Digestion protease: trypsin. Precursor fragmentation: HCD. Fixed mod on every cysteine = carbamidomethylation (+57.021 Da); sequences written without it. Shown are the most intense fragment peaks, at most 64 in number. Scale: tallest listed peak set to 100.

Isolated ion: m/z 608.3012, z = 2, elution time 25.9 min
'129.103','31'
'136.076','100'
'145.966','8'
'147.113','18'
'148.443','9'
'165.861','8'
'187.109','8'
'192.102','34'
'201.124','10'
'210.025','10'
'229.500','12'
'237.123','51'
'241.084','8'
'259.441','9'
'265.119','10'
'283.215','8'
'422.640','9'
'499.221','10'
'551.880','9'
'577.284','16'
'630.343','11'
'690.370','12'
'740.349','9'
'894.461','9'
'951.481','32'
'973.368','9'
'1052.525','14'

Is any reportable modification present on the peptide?
No, none to report.

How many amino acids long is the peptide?
It has 11 residues.

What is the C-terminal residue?
K (lysine).

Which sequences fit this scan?
YTGGFISVEDK (firm)

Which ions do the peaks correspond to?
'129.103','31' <y1-H2O>
'136.076','100' <immonium Y>
'145.966','8' <unknown>
'147.113','18' <y1>
'148.443','9' <unknown>
'165.861','8' <unknown>
'187.109','8' <internal SV>
'192.102','34' <unknown>
'201.124','10' <internal IS>
'210.025','10' <unknown>
'229.500','12' <unknown>
'237.123','51' <a2>
'241.084','8' <unknown>
'259.441','9' <unknown>
'265.119','10' <b2>
'283.215','8' <unknown>
'422.640','9' <unknown>
'499.221','10' <unknown>
'551.880','9' <unknown>
'577.284','16' <y5>
'630.343','11' <unknown>
'690.370','12' <y6>
'740.349','9' <unknown>
'894.461','9' <y8>
'951.481','32' <y9>
'973.368','9' <unknown>
'1052.525','14' <y10>

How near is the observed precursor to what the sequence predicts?
The deviation from the calculated m/z of 608.2982 is +4.9 ppm.